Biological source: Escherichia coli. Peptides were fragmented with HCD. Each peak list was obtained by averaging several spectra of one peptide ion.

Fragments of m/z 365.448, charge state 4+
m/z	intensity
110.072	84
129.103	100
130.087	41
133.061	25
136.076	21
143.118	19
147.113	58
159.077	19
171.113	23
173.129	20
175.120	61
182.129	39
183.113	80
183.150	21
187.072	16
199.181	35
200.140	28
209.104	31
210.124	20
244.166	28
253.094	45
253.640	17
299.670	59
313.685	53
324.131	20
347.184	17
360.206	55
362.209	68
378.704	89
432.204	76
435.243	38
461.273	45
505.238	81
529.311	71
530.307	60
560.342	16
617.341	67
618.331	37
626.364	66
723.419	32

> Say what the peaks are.
175.120 (y1), 529.311 (y4), 626.364 (y5), 313.685 (y5^2), 723.419 (y6), 362.209 (y6^2), 187.072 (b2), 324.131 (b3), 159.077 (a2), 110.072 (immonium H)

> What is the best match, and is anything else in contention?
ADHPLTTPPPKER
Probability: 99%